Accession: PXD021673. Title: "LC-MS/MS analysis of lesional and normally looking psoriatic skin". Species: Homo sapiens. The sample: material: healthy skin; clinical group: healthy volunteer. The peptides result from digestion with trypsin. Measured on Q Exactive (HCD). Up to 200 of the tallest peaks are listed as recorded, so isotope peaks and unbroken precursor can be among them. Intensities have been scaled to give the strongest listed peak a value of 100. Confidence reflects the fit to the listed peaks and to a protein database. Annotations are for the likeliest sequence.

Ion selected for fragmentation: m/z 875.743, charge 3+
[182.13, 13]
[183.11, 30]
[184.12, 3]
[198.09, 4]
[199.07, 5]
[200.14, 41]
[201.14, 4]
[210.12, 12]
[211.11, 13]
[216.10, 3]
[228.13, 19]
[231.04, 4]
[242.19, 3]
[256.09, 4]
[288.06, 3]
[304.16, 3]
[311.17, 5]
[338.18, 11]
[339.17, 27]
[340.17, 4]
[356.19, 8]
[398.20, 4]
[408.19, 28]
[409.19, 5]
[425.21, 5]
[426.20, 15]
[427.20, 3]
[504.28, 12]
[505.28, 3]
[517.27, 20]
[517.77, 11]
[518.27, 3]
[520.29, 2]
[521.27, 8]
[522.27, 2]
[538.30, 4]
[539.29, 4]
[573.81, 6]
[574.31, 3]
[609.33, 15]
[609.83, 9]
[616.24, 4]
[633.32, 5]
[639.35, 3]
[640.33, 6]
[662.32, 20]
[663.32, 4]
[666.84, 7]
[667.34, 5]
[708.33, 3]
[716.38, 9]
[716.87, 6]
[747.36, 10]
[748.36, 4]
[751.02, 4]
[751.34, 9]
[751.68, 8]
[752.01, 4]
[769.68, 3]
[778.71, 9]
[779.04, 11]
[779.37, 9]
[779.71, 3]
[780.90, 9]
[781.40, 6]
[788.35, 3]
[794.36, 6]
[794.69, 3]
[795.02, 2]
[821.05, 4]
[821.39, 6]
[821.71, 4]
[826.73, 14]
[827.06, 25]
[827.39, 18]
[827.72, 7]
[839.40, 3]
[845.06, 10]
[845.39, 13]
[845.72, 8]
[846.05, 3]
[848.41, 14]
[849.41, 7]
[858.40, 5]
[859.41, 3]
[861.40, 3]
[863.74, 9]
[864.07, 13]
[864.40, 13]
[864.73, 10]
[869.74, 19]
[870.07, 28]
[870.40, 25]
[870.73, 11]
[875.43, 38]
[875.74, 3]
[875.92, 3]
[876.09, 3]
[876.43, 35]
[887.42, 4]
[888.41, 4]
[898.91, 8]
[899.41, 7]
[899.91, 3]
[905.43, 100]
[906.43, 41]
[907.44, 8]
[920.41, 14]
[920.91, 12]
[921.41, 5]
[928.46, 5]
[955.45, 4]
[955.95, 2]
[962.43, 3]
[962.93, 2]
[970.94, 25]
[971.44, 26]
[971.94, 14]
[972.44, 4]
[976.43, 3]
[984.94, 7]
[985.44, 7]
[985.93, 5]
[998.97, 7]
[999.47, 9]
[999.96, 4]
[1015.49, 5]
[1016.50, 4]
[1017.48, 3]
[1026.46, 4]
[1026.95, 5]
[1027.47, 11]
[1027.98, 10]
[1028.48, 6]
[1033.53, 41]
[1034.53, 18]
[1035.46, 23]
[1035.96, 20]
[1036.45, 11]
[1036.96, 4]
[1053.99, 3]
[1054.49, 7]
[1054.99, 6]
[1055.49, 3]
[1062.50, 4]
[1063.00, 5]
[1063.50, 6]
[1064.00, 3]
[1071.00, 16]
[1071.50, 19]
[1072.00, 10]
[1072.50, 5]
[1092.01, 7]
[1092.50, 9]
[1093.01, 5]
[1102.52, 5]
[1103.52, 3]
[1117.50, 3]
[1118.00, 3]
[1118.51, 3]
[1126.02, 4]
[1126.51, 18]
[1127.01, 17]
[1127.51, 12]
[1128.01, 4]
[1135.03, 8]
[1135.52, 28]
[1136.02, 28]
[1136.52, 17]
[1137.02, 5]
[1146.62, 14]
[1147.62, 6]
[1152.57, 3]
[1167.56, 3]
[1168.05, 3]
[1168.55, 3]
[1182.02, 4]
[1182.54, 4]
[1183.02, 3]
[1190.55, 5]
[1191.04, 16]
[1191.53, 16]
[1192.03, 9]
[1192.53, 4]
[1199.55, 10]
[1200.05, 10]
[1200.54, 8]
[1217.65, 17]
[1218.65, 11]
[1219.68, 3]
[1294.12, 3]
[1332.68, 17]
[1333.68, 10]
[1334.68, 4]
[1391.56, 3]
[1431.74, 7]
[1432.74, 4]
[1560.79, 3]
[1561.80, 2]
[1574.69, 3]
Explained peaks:
| m/z | ion |
|---|---|
| 905.43 | y(8) |
| 1033.53 | y(9) |
| 906.43 | y(8) isotope |
| 200.14 | a(2) |
| 1136.02 | y(18)++ isotope |
| 1135.52 | y(18)++ |
| 870.07 | precursor-H2O+++ isotope |
| 339.17 | b(3)-NH3 |
| 870.40 | precursor-H2O+++ 2nd isotope |
| 1035.46 | y(16)++ |
| 517.27 | y(9)++ |
| 1035.96 | y(16)++ isotope |
| 228.13 | b(2) |
| 869.74 | precursor-H2O+++ |
| 1126.51 | y(18)-H2O++ |
| 1034.53 | y(9) isotope |
| 1217.65 | y(11) |
| 1332.68 | y(12) |
| 1127.01 | y(18)-H2O++ isotope |
| 1136.52 | y(18)++ 2nd isotope |
| 1191.53 | y(19)-NH3++ isotope |
| 1191.04 | y(19)-NH3++ |
| 426.20 | b(4)-NH3 |
| 609.33 | y(11)++ |
| 848.41 | y(7) |
| 1146.62 | y(10) |
| 211.11 | b(2)-NH3 |
| 210.12 | b(2)-H2O |
| 1127.51 | y(18)-H2O++ 2nd isotope |
| 504.28 | y(4) |
| 870.73 | precursor-H2O+++ 3rd isotope |
| 517.77 | y(9)++ isotope |
| 338.18 | b(3)-H2O |
| 1036.45 | y(16)++ 2nd isotope |
| 1218.65 | y(11) isotope |
| 1200.05 | y(19)++ isotope |
| 1333.68 | y(12) isotope |
| 747.36 | y(6) |
| 1199.55 | y(19)++ |
| 716.38 | y(13)++ |
| 1192.03 | y(19)-NH3++ 2nd isotope |
| 1092.50 | y(17)++ isotope |
| 609.83 | y(11)++ isotope |
| 780.90 | y(14)++ |
| 907.44 | y(8) 2nd isotope |
| 1200.54 | y(19)++ 2nd isotope |
| 356.19 | b(3) |
| 666.84 | y(12)++ |
| 849.41 | y(7) isotope |
| 1092.01 | y(17)++ |
| 984.94 | y(15)++ |
| 985.44 | y(15)++ isotope |
| 1431.74 | y(13) |
| 1147.62 | y(10) isotope |
| 781.40 | y(14)++ isotope |
| 716.87 | y(13)++ isotope |
| 573.81 | y(10)++ |
| 640.33 | b(6)-NH3 |
| 1093.01 | y(17)++ 2nd isotope |
| 667.34 | y(12)++ isotope |
| 633.32 | y(5) |
| 1026.95 | y(16)-H2O++ isotope |
| 425.21 | b(4)-H2O |
| 1137.02 | y(18)++ 3rd isotope |
| 985.93 | y(15)++ 2nd isotope |
| 1128.01 | y(18)-H2O++ 3rd isotope |
| 198.09 | int(QS-H2O) |
| 887.42 | y(8)-H2O |
| 1192.53 | y(19)-NH3++ 3rd isotope |
| 1432.74 | y(13) isotope |
| 1026.46 | y(16)-H2O++ |
| 538.30 | b(5)-H2O |
| 1334.68 | y(12) 2nd isotope |
| 340.17 | b(3)-NH3 isotope |
| 201.14 | a(2) isotope |
| 1036.96 | y(16)++ 3rd isotope |
| 748.36 | y(6) isotope |
| 574.31 | y(10)++ isotope |
| 875.74 | precursor+++ |
| 1574.69 | b(12)-H2O |
| 1560.79 | y(14) |
| 216.10 | int(QS) |
| 242.19 | int(LK) |
| 639.35 | b(6)-H2O |
| 518.27 | y(9)++ 2nd isotope |
| 427.20 | b(4)-NH3 isotope |
| 505.28 | y(4) isotope |
| 304.16 | y(2) |
| 1561.80 | y(14) isotope |
Top hit: QVQSLTC(+305.07)EVDALKGTNESLER
Estimated confidence: fairly high
PTMs: glutathionylation on C7
Formula: C105H177N31O43S2
Share of listed intensity explained: 56%
Cleavages seen: 17 of 20
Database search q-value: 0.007
Source protein: Vimentin (VIM, P08670)
Location: 322-342
Protein's organism: Homo sapiens
Measured neutral mass: 2624.207 Da